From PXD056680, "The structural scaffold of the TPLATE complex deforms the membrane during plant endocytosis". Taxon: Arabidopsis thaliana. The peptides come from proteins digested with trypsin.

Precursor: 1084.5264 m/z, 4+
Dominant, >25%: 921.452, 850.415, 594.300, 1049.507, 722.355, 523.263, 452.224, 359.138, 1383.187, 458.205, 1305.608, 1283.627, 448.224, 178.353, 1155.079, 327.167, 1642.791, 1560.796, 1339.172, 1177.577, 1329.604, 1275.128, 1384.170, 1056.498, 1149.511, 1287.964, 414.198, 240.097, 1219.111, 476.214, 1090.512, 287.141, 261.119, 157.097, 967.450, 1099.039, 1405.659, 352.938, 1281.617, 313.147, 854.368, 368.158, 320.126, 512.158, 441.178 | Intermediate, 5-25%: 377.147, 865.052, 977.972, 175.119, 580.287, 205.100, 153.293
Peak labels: internal-GV at 157.097, y_1 at 175.119, a_2 at 205.100, b_3 at 320.126, b_4-H2O at 359.138, b_4 at 377.147, internal-PTNT at 414.198, internal-YYN at 441.178, a_5 at 448.224, y_4 at 452.224, b_5-H2O at 458.205, b_5 at 476.214, y_5 at 523.263, y_6 at 594.300, y_7 at 722.355, y_8 at 850.415, y_9 at 921.452, y_17 2+ at 977.972, y_10 at 1049.507, y_20 2+ at 1155.079, y_11 at 1177.577, y_21 2+ at 1219.111, y_12 at 1305.608, b_12 at 1329.604
Leading candidate: TMSGVPTNTYYNLQAQQQLQLQHQQQQQQAQQAAGGYR via the M+1 peak
Assignment confidence: 0.75
Also possible: TMSGVPTNTYYNLQAQQ[+0.9840]QLQLQHQQQQQQAQQAAGGYR, 0.05
Either deamidation, or the instrument picked a heavier isotope.
Observed mass: 4334.076 Da (M+1 peak)